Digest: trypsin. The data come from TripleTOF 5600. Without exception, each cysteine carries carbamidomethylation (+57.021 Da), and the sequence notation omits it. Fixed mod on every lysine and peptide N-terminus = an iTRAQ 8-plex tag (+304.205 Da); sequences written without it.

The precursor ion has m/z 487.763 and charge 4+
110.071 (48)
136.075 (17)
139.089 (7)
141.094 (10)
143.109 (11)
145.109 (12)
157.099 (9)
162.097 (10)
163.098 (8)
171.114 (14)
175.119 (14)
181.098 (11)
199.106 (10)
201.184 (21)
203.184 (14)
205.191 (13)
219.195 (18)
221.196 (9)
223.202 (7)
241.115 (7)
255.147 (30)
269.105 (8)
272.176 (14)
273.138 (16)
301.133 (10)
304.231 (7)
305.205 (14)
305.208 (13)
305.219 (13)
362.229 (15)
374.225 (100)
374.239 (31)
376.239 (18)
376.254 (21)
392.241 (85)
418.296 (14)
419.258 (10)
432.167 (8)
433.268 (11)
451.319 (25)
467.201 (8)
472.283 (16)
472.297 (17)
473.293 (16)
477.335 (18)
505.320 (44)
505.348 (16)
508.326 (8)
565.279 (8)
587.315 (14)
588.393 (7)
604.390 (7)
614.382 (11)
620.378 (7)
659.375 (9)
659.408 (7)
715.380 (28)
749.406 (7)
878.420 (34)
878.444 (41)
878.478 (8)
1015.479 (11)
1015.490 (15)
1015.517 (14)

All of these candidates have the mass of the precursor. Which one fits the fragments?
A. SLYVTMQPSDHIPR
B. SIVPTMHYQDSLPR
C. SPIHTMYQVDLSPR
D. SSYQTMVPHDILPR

B = SIVPTMHYQDSLPR. Count the b and y ions that match: 4 for A, 10 for B, 5 for C and 3 for D.

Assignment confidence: confident, 99%
Marked peaks: {"110.07": "immonium H", "136.08": "immonium Y", "175.12": "y1", "255.15": "y2-NH3", "272.18": "y2", "392.24": "b1", "432.17": "internal MHY", "472.28": "y4", "477.34": "a2", "505.32": "b2", "587.32": "y5", "604.39": "b3", "715.38": "y6", "878.44": "y7", "1015.49": "y8"}